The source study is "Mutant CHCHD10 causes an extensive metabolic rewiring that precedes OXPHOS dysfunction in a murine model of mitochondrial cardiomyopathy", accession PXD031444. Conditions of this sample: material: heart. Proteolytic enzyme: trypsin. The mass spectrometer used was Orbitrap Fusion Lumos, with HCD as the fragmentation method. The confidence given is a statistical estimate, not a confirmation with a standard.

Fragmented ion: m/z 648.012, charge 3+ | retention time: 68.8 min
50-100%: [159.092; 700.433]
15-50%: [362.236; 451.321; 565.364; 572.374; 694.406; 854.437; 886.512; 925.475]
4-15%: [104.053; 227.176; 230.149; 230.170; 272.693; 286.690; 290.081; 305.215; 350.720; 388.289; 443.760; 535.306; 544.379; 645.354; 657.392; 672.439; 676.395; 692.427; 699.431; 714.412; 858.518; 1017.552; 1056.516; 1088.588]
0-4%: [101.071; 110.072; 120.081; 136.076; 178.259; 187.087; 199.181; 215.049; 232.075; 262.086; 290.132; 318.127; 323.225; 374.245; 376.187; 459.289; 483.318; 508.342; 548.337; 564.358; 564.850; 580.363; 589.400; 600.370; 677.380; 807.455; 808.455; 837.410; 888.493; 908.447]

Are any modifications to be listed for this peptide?
Yes, the peptide carries a TMTpro tag on the N-terminus, carbamidomethylation on C8 and a TMTpro tag on K11.

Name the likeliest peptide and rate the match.
(tmtpro)-GPIQWMAC(cam)ENK(tmtpro)
Probability correct: 99%
Runners-up: none

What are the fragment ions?
101.071 = imm(Q) | 104.053 = imm(M) | 159.092 = imm(W) | 232.075 = internal-AC(cam) | 262.086 = internal-C(cam)E-CO | 290.081 = internal-C(cam)E | 290.132 = internal-WM-CO | 305.215 = cleaved tag | 318.127 = internal-WM | 362.236 = b1 | 451.321 = y1 | 459.289 = b2 | 544.379 = a3 | 548.337 = y2-NH3 | 565.364 = y2 | 572.374 = b3 | 672.439 = a4 | 676.395 = y3-H2O | 677.380 = y3-NH3 | 694.406 = y3 | 700.433 = b4 | 837.410 = y4-NH3 | 854.437 = y4 | 858.518 = a5 | 886.512 = b5 | 908.447 = y5-NH3 | 925.475 = y5 | 1017.552 = b6 | 1056.516 = y6 | 1088.588 = b7

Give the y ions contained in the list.
y1, y2, y3, y4, y5 and y6.

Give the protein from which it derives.
Voltage-dependent calcium channel subunit alpha-2/delta-1 (Cacna2d1, O08532), residues 397 to 407.

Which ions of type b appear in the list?
b1, b2, b3, b4, b5, b6 and b7.